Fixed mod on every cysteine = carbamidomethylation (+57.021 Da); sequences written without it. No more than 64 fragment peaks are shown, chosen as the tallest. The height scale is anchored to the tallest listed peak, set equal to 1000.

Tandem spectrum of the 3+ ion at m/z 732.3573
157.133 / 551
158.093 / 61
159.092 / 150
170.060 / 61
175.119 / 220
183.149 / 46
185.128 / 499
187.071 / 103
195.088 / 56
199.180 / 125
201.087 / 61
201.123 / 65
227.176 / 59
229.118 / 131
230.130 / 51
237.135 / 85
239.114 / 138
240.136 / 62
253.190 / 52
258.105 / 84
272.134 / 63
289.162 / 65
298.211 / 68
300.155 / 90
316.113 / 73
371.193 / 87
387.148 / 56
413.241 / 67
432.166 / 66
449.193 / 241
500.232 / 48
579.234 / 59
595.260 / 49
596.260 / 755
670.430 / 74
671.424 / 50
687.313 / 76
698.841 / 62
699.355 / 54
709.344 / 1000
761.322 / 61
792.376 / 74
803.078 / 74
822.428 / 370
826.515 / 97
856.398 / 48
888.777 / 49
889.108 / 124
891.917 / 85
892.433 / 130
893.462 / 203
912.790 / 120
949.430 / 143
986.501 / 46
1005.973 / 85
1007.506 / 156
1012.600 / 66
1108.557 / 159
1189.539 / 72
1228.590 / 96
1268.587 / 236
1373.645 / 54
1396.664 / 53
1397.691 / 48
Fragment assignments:
709.344 → y5
596.260 → y4
157.133 → a2
185.128 → b2
822.428 → y6
449.193 → y3
1268.587 → y10
175.119 → y1
893.462 → y7
1108.557 → y9
1007.506 → y8
949.430 → y16++
229.118 → int. ID
199.180 → int. LI-CO
187.071 → int. DA
300.155 → int. IDA
891.917 → y15++
1005.973 → y17++
316.113 → int. DAE
298.211 → b3
413.241 → b4
432.166 → y3-NH3
201.123 → int. ID-CO
289.162 → y2
272.134 → y2-NH3
698.841 → y11++
201.087 → int. AE
158.093 → y1-NH3
227.176 → int. LI
579.234 → y4-NH3
387.148 → int. AEGE
1373.645 → b13
856.398 → y14++
Potential peptides:
* ALIDAEGEKCTNAIIFCNR (99%)
PTMs: only the fixed ones
Molecular formula: C92H151N27O31S2
Error: -0.5 ppm
Share of listed intensity explained: 72%
Bonds covered: 15 of 18
Source protein: DEAD-box ATP-dependent RNA helicase RhpA (rhlE, Q5LTH1)
Protein positions: 243-261
Species: Ruegeria pomeroyi

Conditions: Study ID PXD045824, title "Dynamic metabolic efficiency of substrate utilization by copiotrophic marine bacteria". Organisms in this study: Alteromonas macleodii and Ruegeria pomeroyi DSS-3. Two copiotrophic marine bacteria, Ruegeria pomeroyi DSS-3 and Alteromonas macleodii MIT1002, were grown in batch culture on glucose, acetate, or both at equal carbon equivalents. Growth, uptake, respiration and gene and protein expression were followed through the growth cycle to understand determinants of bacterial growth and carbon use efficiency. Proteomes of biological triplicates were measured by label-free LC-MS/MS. Sample conditions: strain: DSS-3; material: cells; medium: glucose + acetate. The digesting enzyme was trypsin. The experiment used Orbitrap Fusion as its mass spectrometer.